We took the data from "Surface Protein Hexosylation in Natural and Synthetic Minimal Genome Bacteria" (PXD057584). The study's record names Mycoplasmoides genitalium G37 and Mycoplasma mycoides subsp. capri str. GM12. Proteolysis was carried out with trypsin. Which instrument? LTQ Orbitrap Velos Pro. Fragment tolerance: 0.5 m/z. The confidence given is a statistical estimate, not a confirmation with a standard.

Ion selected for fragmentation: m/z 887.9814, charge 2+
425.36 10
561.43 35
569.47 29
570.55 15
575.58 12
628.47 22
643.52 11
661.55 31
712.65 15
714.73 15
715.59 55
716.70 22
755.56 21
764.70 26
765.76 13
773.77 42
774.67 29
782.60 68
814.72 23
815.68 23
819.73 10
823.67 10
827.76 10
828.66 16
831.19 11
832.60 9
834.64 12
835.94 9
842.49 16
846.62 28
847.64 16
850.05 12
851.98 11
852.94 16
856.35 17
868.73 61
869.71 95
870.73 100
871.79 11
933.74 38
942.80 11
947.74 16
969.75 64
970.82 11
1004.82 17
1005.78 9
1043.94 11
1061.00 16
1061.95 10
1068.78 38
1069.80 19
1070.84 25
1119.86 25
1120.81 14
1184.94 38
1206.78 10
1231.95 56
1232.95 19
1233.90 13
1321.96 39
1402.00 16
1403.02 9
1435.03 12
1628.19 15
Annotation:
ion	m/z
y5	628.47
y6	715.59
y7	828.66
y9	1070.84
y10	1184.94
y11	1321.96
y11(2+)	661.55
y12	1435.03
y14(2+)	831.19
b7	819.73
b8	947.74
b9	1061.00
b9-NH3	1043.94
y6 isotope	716.70
b9 isotope	1061.95
Sequences that fit:
  NILLHNNQISPENIR	very strong
PTMs: none
Monoisotopic mass: 1773.9486 Da
Mass error: -0.2 ppm
Intensity explained: 22%
Bond coverage: 9 of 14
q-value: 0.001